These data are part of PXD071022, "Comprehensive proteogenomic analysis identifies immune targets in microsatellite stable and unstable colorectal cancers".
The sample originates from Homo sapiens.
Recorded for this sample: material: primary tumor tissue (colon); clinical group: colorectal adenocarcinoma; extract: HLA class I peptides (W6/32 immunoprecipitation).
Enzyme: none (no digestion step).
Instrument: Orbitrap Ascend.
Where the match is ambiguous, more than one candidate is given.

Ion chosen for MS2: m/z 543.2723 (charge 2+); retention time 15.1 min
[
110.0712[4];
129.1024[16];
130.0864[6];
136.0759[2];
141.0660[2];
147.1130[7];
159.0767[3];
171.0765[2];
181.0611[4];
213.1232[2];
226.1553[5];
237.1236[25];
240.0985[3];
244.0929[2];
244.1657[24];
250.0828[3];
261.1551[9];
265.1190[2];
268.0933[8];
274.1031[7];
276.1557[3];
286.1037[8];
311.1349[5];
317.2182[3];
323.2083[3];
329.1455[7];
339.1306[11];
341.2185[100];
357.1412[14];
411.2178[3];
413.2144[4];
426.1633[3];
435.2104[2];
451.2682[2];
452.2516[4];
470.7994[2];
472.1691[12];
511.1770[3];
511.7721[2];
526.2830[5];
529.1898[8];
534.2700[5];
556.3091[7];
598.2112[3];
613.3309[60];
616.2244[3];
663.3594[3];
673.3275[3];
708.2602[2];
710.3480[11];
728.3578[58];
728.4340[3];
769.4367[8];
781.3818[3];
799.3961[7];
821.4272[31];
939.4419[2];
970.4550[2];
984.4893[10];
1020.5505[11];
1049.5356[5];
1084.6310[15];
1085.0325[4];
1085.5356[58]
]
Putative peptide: TYGTHIHEK [0.99]
Modifications: none | Formula: C48H72N14O15 | Calculated mass: 1084.5302 Da | Mass error: -0.1 ppm | Matched intensity: 28% | Bond coverage: 6 of 8 | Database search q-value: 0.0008 | From protein: Cleavage and polyadenylation specificity factor subunit 3 (CPSF3, Q9UKF6) | Neutral mass: 1084.530 Da | Residues whose order the peaks leave open: G3-T4, H5-I6
Ion assignments: [(1085.5356, "prec"), (821.4272, "y7"), (237.1236, "a2"), (129.1024, "y1-H2O"), (984.4893, "y8"), (147.1130, "y1"), (130.0864, "y1-NH3"), (534.2700, "prec-H2O++"), (413.2144, "y3"), (110.0712, "Imm-H"), (411.2178, "y7++"), (673.3275, "b6"), (663.3594, "y5"), (276.1557, "y2"), (265.1190, "b2"), (939.4419, "b8"), (136.0759, "Imm-Y")]